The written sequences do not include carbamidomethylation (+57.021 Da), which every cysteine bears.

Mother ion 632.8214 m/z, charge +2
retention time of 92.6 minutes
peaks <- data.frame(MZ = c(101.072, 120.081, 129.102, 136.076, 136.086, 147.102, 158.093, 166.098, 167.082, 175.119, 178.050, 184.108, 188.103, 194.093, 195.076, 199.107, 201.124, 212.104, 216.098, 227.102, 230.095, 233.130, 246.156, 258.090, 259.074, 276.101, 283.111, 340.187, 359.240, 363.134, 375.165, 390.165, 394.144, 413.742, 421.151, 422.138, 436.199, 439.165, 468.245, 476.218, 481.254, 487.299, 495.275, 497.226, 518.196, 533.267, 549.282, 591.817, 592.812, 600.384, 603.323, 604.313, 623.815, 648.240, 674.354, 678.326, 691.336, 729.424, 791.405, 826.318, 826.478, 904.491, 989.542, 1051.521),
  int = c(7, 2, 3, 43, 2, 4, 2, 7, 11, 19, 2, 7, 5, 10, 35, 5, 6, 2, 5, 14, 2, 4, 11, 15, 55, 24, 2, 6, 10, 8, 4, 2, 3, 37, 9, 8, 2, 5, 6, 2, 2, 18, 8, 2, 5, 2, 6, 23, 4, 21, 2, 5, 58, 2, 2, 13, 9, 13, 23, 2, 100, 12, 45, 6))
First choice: QM[Oxidation]YPELQIAR, 99%
Molecular formula: C55H89N15O17S
Precursor mass error: +0.1 ppm
Explained intensity: 69%
Bonds covered: 8 of 9
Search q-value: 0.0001
What each peak is:
m/z 101.072: a1
m/z 136.076: immonium Y
m/z 158.093: y1-NH3
m/z 175.119: y1
m/z 199.107: internal-PE-CO
m/z 212.104: b2-CH4SO
m/z 227.102: internal-PE
m/z 246.156: y2
m/z 258.090: b2-H2O
m/z 259.074: b2-NH3
m/z 276.101: b2
m/z 340.187: internal-PEL
m/z 359.240: y3
m/z 375.165: b3-CH4SO
m/z 390.165: internal-YPE
m/z 413.742: y7++
m/z 421.151: b3-H2O
m/z 422.138: b3-NH3
m/z 439.165: b3
m/z 468.245: internal-PELQ
m/z 487.299: y4
m/z 495.275: y8++
m/z 600.384: y5
m/z 623.815: p-H2O++
m/z 729.424: y6
m/z 826.478: y7
m/z 989.542: y8

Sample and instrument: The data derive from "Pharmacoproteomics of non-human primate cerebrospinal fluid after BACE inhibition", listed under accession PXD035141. The sample material stems from Macaca mulatta. Conditions of this sample: material: cerebrospinal fluid. The digesting enzyme was trypsin. Mass spectrometer: Q Exactive. Fragmentation method: HCD.